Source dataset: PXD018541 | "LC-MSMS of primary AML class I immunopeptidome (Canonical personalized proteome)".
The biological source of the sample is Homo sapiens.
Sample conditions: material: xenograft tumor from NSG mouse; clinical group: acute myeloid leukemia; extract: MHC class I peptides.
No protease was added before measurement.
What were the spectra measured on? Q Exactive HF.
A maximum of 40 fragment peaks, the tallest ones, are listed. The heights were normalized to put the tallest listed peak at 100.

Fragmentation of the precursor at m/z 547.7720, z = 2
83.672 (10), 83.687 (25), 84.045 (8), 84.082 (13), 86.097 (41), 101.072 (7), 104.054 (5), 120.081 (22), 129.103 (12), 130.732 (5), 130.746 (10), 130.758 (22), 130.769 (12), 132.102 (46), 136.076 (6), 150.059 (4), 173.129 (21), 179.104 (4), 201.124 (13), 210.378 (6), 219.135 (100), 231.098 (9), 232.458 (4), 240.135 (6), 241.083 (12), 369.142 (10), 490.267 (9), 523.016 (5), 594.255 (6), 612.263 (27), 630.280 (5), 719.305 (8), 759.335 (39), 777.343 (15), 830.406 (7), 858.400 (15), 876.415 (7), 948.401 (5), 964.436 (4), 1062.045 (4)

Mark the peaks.
132.102 -> y1 +L | 219.135 -> y2 +S | 630.280 -> b5 | 777.343 -> b6 +F | 876.415 -> b7 +V | 201.124 -> y2-18 | 241.083 -> b2-18 | 369.142 -> b3-18 | 612.263 -> b5-18 | 759.335 -> b6-18 | 858.400 -> b7-18 | 231.098 -> a2 | 490.267 -> int. KDFV | 84.045 -> immonium E-18 | 84.082 -> immonium K-17 | 86.097 -> immonium L/I | 101.072 -> immonium Q | 120.081 -> immonium F

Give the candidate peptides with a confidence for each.
EEQKDFVSL (firm)

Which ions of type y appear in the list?
y1 and y2.